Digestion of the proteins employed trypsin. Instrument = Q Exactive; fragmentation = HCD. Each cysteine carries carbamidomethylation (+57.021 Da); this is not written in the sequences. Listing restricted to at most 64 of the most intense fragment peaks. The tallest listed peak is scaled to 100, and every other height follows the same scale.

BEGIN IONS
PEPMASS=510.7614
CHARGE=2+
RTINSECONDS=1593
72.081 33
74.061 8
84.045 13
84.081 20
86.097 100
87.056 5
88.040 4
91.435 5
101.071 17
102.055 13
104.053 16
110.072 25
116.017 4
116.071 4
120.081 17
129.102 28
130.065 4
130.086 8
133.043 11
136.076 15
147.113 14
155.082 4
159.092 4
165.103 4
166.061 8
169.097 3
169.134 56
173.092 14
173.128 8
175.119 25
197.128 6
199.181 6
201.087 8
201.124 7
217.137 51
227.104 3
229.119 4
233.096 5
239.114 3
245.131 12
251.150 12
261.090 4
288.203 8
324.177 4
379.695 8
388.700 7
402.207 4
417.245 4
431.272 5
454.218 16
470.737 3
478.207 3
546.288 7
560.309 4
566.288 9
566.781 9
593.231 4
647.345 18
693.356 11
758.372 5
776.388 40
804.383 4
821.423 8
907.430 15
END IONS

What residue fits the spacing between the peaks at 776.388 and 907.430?
A residue mass of 131.040, that of methionine (M), matches the observed gap of 131.042.

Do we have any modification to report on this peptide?
Nope.

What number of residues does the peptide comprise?
Number of residues: 8.

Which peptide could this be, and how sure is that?
1. LMESEQKR (confident, 99%)

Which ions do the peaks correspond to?
- imm(L/I), 86.10
- a(2), 217.14
- y(6), 776.39
- y(1), 175.12
- imm(K-17), 84.08
- y(5), 647.35
- imm(Q), 101.07
- y(7)^2, 454.22
- imm(M), 104.05
- y(7), 907.43
- imm(E), 102.06
- imm(E-18), 84.05
- b(2), 245.13
- y(6)-18^2, 379.70
- y(6)^2, 388.70
- y(3), 431.27
- internal ME-28, 233.10
- y(6)-18, 758.37
- y(5)^2, 324.18
- y(4), 560.31
- internal ME, 261.09

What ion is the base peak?
m/z 86.097 is imm(L/I): the immonium ion of leucine or isoleucine.

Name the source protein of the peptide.
Kinectin (Ktn1, Q61595), residues 556 to 563.